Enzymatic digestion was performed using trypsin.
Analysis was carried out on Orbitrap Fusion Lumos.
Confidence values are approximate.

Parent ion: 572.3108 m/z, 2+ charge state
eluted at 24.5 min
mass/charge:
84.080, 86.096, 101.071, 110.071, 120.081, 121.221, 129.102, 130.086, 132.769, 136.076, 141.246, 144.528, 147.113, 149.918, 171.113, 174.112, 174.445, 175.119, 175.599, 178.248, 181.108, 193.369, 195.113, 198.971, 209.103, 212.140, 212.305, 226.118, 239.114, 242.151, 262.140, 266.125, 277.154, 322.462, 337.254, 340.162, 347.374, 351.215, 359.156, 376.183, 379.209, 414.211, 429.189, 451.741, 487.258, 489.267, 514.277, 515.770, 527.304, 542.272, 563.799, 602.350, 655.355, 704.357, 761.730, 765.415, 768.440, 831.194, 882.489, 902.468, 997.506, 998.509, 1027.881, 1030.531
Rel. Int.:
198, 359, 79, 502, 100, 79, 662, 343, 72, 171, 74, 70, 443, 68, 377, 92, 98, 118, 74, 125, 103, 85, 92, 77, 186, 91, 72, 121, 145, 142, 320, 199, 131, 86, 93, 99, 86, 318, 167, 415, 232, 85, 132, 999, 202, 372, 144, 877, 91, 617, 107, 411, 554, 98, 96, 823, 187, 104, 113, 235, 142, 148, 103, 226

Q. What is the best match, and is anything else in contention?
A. IGAHYIINDK (confidence 99%)

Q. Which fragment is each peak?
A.
451.741  y7++
515.770  y9++
765.415  y6
129.102  y1-H2O
542.272  b5
655.355  b6
110.071  H immonium
147.113  y1
376.183  y3
602.350  y5
171.113  b2
489.267  y4
86.096  L/I immonium
130.086  y1-NH3
262.140  y2
351.215  a4
902.468  y7
379.209  b4
1030.531  y9
487.258  y8++
266.125  int GAH
84.080  K-NH3 immonium
768.440  b7
209.103  int AH
136.076  Y immonium
359.156  y3-NH3
998.509  b9 iso1
514.277  a5
242.151  b3
997.506  b9
429.189  int GAHY
277.154  int YI
882.489  b8
563.799  precursor-NH3++
181.108  int AH-CO
414.211  int HYI